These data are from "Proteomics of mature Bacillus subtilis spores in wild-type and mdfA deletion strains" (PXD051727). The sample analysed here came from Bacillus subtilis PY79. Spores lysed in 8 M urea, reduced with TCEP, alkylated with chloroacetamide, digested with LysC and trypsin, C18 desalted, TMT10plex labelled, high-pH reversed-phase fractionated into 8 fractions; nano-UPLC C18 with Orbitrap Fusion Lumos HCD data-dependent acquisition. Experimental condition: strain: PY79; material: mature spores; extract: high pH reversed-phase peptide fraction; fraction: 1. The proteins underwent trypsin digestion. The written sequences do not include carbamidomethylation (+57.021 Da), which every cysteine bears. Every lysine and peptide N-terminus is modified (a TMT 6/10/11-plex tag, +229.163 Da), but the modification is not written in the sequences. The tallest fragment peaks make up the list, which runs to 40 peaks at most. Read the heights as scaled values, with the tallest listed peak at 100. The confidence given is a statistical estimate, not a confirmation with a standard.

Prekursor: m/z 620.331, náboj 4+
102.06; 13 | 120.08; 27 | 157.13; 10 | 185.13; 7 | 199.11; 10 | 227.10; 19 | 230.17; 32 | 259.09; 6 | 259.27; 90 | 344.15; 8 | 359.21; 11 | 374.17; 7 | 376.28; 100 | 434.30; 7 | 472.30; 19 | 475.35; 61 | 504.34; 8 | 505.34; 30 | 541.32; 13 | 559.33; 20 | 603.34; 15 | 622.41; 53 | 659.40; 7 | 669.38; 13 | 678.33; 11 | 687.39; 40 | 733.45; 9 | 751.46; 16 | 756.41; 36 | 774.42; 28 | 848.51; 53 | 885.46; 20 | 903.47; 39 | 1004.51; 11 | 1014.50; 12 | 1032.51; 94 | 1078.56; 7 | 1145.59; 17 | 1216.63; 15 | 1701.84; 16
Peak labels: y1 +K at 376.28, y2 +V at 475.35, y3 +F at 622.41, y4 +E at 751.46, y5 +P at 848.51, y7 +DD at 1078.56, b1 +E at 359.21, b2 +L at 472.30, b3 +S at 559.33, b4 +Q at 687.39, b5 +S at 774.42, b6 +E at 903.47, b7 +E at 1032.51, b8 +L at 1145.59, b9 +A at 1216.63, y4-18 at 733.45, b3-18 at 541.32, b4-18 at 669.38, b5-18 at 756.41, b6-18 at 885.46, b7-18 at 1014.50, a4 at 659.40, a7 at 1004.51, internal LA-28 at 157.13, internal LA at 185.13, internal PE-28 at 199.11, internal PE at 227.10, internal EE at 259.09, internal LDD at 344.15, internal PEF at 374.17, imm E at 102.06, imm F at 120.08, tag ion at 230.17
Candidate peptides:
1. ELSQSEELAALDDPEFVK | 99%
Formula: C104[13C]8H178N22[15N]2O38
Theoretical neutral mass: 2477.2943 Da
Matched intensity: 83%
Bond coverage: 15 of 17
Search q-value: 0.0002
Protein: Uncharacterized protein YpzA (ypzA, O32007)
Location: 54-71
Order not fixed by the main ion series: A10-L11